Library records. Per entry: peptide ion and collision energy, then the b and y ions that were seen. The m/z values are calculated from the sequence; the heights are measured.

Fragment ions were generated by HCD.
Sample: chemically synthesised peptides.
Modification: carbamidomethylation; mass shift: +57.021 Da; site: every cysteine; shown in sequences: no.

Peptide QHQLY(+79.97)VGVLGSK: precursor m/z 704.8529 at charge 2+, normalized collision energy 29
147.113 260 y1, 234.145 240 y2, 266.125 390 b2, 291.166 689 y3, 394.183 190 b3, 404.250 689 y4, 503.319 50 y5, 560.340 529 y6,
572.294 150 y10 2+, 640.824 450 y11 2+, 659.409 470 y7, 902.438 739 y8, 1005.455 40 b8, 1015.522 999 y9, 1143.581 170 y10

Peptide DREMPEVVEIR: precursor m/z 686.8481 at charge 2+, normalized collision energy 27
175.119 100 y1, 272.135 40 b2, 288.203 490 y2, 401.178 30 b3, 421.243 20 y7 2+, 478.729 20 b8 2+, 532.218 30 b4, 543.250 10 b9 2+,
615.382 60 y5, 629.335 999 y10 2+, 758.314 60 b6, 841.478 140 y7, 857.382 30 b7, 956.451 50 b8, 972.518 60 y8, 1085.493 370 b9,
1101.561 60 y9, 1198.577 50 b10

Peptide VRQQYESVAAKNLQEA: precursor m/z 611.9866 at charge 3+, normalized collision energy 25
219.098 474 y2, 256.177 68 b2, 256.651 34 b4 2+, 338.182 135 b5 2+, 347.156 135 y3, 384.235 51 b3, 387.211 17 y7 2+, 402.704 339 b6 2+,
422.730 135 y8 2+, 446.220 626 b7 2+, 472.264 34 y9 2+, 495.754 423 b8 2+, 512.294 339 b4, 531.272 372 b9 2+, 566.791 51 b10 2+, 574.283 51 y5,
630.838 51 b11 2+, 675.357 271 b5, 687.860 339 b12 2+, 702.378 254 y6, 744.402 576 b13 2+, 773.415 610 y7, 804.400 440 b6, 808.431 999 b14 2+,
844.452 982 y8, 872.952 203 b15 2+, 891.432 626 b7, 943.521 85 y9, 990.500 474 b8, 1030.553 169 y10, 1061.537 169 b9, 1132.575 220 b10

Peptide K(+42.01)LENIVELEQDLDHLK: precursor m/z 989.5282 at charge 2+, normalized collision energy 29
147.113 40 y1, 260.197 50 y2, 284.197 500 b2, 397.256 260 y3, 413.239 330 b3, 512.283 70 y4, 527.282 380 b4, 625.367 140 y5,
640.366 609 b5, 739.435 130 b6, 740.394 130 y6, 847.933 120 y14 2+, 868.477 290 b7, 904.475 50 y15 2+, 997.495 380 y8, 1110.604 430 b9,
1239.622 739 y10, 1338.690 999 y11, 1451.774 150 y12, 1565.817 200 y13, 1694.859 190 y14

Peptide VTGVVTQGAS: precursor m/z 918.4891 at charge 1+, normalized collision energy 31
201.123 140 b2, 258.145 400 b3, 357.213 999 b4, 362.167 180 y4, 456.282 310 b5, 463.215 320 y5, 557.329 110 b6, 562.283 70 y6,
685.388 100 b7, 813.446 60 b9

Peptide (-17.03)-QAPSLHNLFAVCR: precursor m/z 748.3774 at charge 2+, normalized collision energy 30
175.119 200 y1, 280.129 70 b3, 335.150 280 y2, 366.177 10 b7 2+, 367.161 300 b4, 434.218 210 y3, 480.245 30 b5, 505.255 410 y4,
508.758 889 y8 2+, 531.772 10 b10 2+, 565.300 170 y9 2+, 608.816 40 y10 2+, 617.304 500 b6, 652.324 589 y5, 657.343 909 y11 2+, 692.861 20 y12 2+,
731.347 380 b7, 765.408 470 y6, 844.431 240 b8, 879.451 999 y7, 991.500 130 b9, 1016.509 649 y8, 1062.537 100 b10, 1129.594 50 y9,
1161.605 80 b11, 1216.625 70 y10, 1321.636 20 b12

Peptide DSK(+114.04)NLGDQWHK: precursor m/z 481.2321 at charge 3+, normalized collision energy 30
147.113 210 y1, 203.066 150 b2, 280.127 20 b4 2+, 284.172 310 y2, 299.658 110 y4 2+, 336.669 30 b5 2+, 357.172 120 y5 2+, 385.683 250 y6 2+,
442.225 210 y7 2+, 445.204 140 b3, 470.251 240 y3, 499.246 340 y8 2+, 559.247 140 b4, 598.310 290 y4, 620.315 270 y9 2+, 663.831 140 y10 2+,
672.331 60 b5, 713.337 340 y5, 729.353 30 b6, 770.358 999 y6, 844.380 20 b7, 883.442 180 y7, 997.485 150 y8

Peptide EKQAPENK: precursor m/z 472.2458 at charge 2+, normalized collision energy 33
147.113 180 y1, 244.129 180 y4 2+, 258.145 90 b2, 261.156 490 y2, 386.203 180 b3, 390.198 80 y3, 407.725 140 y7 2+, 457.241 70 b4,
487.251 999 y4, 554.293 20 b5, 558.288 519 y5, 683.336 30 b6, 686.347 260 y6, 797.379 20 b7

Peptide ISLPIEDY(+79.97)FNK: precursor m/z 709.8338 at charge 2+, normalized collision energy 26
147.113 10 y1, 201.123 90 b2, 314.207 20 b3, 411.260 10 b4, 553.234 999 y8 2+, 609.776 350 y9 2+, 651.254 30 y4, 653.292 10 y10 2+,
766.281 40 y5, 895.323 80 y6, 1008.407 60 y7, 1105.460 639 y8, 1218.544 30 y9, 1305.576 40 y10

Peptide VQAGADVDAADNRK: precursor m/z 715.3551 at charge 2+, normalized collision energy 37
147.113 40 y1, 228.134 949 b2, 299.171 160 b3, 303.214 40 y2, 356.193 30 b4, 417.257 709 y3, 444.730 70 y8 2+, 502.244 30 y9 2+,
532.284 130 y4, 537.762 30 y10 2+, 542.257 40 b6, 566.273 60 y11 2+, 601.792 100 y12 2+, 603.321 190 y5, 665.821 40 y13 2+, 674.358 829 y6,
789.385 529 y7, 888.453 410 y8, 1003.480 400 y9, 1074.517 400 y10, 1131.539 480 y11, 1202.576 999 y12

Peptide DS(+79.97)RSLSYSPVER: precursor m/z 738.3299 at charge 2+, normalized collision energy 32
175.119 999 y1, 500.283 280 y4, 587.315 260 y5, 597.317 290 y10 2+, 750.378 360 y6, 837.410 769 y7, 950.494 290 y8, 1037.526 589 y9

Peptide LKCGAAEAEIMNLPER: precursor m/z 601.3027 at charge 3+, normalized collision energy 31
175.119 360 y1, 242.186 80 b2, 257.653 20 y4 2+, 304.162 30 y2, 365.681 40 b7 2+, 380.195 40 y6 2+, 401.214 829 y3, 402.217 110 b3,
465.721 90 b9 2+, 514.298 340 y4, 522.263 50 b10 2+, 530.276 60 b5, 628.341 999 y5, 701.347 20 b13 2+, 730.355 170 b7, 759.382 929 y6,
801.392 140 b8, 844.908 20 y15 2+, 872.466 290 y7, 930.435 519 b9, 1001.508 90 y8, 1043.519 160 b10, 1072.546 40 y9, 1174.559 20 b11,
1288.602 30 b12

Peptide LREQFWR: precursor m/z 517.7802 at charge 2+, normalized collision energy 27
175.119 999 y1, 270.192 230 b2, 361.198 150 y2, 399.235 250 b3, 430.724 120 b6 2+, 461.238 110 y6 2+, 508.267 220 y3, 527.294 170 b4,
636.325 330 y4, 674.362 639 b5, 765.368 899 y5, 860.441 759 b6

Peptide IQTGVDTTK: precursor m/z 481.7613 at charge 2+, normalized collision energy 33
147.113 230 y1, 242.150 290 b2, 248.160 110 y2, 349.208 230 y3, 464.235 260 y4, 563.304 80 y5, 620.325 290 y6, 721.373 999 y7,
849.431 110 y8